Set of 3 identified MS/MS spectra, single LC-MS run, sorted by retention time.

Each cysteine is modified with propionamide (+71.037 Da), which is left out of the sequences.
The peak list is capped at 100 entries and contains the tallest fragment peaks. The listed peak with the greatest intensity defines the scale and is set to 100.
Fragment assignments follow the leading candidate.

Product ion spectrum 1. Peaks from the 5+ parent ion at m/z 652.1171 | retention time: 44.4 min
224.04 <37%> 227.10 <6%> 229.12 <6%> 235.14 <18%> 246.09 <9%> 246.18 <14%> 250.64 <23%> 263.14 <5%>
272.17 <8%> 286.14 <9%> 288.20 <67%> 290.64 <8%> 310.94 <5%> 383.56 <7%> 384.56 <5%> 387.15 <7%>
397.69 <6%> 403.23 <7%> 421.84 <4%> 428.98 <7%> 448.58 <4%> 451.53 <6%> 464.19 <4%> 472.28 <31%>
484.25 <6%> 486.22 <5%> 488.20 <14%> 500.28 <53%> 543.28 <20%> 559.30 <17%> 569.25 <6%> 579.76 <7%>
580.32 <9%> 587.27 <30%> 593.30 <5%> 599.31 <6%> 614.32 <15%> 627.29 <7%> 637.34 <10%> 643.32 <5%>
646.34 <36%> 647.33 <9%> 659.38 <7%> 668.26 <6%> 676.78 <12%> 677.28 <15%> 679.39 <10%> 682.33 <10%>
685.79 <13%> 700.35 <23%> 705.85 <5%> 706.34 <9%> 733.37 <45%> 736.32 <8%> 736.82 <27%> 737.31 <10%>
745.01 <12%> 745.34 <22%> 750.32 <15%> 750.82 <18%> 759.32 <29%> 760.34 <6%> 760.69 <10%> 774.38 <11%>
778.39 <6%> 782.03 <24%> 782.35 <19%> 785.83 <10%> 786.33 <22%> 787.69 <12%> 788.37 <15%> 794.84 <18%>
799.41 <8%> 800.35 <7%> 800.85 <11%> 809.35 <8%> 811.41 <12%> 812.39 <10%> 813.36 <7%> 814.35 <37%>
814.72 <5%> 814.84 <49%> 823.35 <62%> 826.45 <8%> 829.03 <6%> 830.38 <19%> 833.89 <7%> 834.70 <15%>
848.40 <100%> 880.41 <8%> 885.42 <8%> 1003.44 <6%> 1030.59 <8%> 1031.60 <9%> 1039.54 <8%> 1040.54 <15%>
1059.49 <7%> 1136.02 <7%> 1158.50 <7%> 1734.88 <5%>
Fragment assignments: 288.20 y2+, 403.23 y3+, 500.28 y4+, 250.64 y4++, 614.32 y5+, 788.37 y6+, 1158.50 y10+, 579.76 y10++, 833.89 y15++, 286.14 b3+, 488.20 b5+, 587.27 b6+, 700.35 b7+, 799.41 b8+, 677.28 y12-NH3++, 569.25 b6-H2O+, 387.15 internal PSSD, 486.22 internal PSSDV
Candidates, best first:
1) TPSSDVLVFDYTKHPAKPDPSGECNPDLR [90%]
Intensity explained: 22%
Cleavages seen: 12 of 28
From protein: Histone-binding protein RBBP7 (Rbbp7, Q60973)
Measured neutral mass: 3255.549 Da

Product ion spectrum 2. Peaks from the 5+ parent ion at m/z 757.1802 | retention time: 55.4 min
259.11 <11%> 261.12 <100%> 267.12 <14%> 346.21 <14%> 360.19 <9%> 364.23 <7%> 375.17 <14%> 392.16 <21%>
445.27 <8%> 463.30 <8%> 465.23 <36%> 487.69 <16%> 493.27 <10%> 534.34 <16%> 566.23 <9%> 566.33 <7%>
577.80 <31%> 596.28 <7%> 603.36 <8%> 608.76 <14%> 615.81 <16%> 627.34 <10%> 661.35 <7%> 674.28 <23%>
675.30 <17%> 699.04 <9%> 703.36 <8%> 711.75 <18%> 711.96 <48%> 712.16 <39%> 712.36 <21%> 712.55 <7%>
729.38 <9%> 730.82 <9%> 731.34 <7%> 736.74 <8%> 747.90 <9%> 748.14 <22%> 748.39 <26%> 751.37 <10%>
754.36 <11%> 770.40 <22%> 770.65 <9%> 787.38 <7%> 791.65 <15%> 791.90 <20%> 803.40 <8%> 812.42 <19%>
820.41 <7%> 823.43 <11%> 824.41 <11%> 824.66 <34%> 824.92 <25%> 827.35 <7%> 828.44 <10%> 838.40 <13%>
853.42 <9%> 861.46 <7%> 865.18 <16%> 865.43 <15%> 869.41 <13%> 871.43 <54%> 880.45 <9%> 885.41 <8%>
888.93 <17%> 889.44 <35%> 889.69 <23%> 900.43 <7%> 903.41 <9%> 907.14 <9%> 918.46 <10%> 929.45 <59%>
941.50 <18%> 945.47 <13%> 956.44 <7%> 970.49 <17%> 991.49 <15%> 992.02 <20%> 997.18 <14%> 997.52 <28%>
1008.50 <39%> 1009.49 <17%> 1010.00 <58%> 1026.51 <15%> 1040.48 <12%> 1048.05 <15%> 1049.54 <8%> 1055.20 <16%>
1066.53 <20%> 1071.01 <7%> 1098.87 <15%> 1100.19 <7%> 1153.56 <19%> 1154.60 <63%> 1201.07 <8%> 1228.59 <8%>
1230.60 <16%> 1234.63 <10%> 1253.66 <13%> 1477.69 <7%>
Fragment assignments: 346.21 y3+, 445.27 y4+, 703.36 y6+, 929.45 y8+, 465.23 y8++, 1154.60 y10+, 577.80 y10++, 1253.66 y11+, 627.34 y11++, 747.90 y13++, 812.42 y14++, 661.35 y17+++, 1048.05 y18++, 699.04 y18+++, 736.74 y19+++, 1234.63 y21++, 823.43 y21+++, 997.18 y25+++, 1055.20 y27+++, 1098.87 y28+++, 711.75 y30^5, 1071.01 b18-H2O++, 375.17 internal NPY, 392.16 internal PYM, 566.23 internal PYMSS, 711.96 y30^5 13C, 712.16 y30^5 13C2, 712.36 y30^5 13C3, 997.52 y25+++ 13C
Candidates, best first:
1) INPYMSSPCHIEMILTEKEQIVPKPEEEVAQK [90%]
Intensity explained: 34%
Cleavages seen: 16 of 31
Measured neutral mass: 3780.865 Da

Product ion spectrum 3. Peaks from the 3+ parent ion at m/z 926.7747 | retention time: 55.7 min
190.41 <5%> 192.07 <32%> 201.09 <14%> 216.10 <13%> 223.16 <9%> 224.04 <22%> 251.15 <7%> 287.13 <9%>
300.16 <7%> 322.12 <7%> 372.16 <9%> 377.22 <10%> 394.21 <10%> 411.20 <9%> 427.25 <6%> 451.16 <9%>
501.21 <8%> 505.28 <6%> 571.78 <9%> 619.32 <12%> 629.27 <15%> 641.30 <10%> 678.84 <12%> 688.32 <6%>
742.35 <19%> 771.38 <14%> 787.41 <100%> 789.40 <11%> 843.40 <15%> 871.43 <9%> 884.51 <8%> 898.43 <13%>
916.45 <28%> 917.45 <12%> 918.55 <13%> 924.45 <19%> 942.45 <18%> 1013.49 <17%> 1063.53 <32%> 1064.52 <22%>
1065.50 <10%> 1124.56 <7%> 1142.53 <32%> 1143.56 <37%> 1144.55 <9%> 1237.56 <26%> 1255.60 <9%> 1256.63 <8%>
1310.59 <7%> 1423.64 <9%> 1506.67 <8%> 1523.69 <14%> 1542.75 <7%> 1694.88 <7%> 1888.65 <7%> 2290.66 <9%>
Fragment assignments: 377.22 y3+, 505.28 y4+, 619.32 y5+, 787.41 y7+, 394.21 y7++, 916.45 y8+, 1063.53 y9+, 1237.56 y10+, 1523.69 y13+, 372.16 b3+, 501.21 b4+, 629.27 b5+, 742.35 b6+, 843.40 b7+, 942.45 b8+, 1013.49 b9+, 1142.53 b10+, 571.78 b10++, 678.84 b12++, 771.38 b14++, 898.43 y8-H2O+, 1506.67 y13-NH3+, 924.45 b8-H2O+, 201.09 internal AE, 216.10 internal TN, 287.13 internal TNA, 322.12 internal CF, 411.20 internal PANQ, 451.16 internal CFE, 641.30 internal PANQMV
Candidates, best first:
1) AYHEQLTVAEITNACFEPANQMVK [99%]
Intensity explained: 64%
Cleavages seen: 17 of 23
From protein: Tubulin alpha-1C chain (Tuba1c, P68373)
Measured neutral mass: 2777.302 Da

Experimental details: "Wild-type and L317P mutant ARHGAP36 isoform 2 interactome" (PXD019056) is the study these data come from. Material from Mus musculus was analysed. Recorded for this sample: strain: NIH-3T3; material: fibroblast cells; treatment: retroviral transduction of ARHGAP36-LAP; time: 24 hours after transduction; medium: DMEM with 10% calf serum; extract: LAP tandem affinity purification (anti-GFP and S-protein beads), on-bead digest. Cleavage enzyme: trypsin.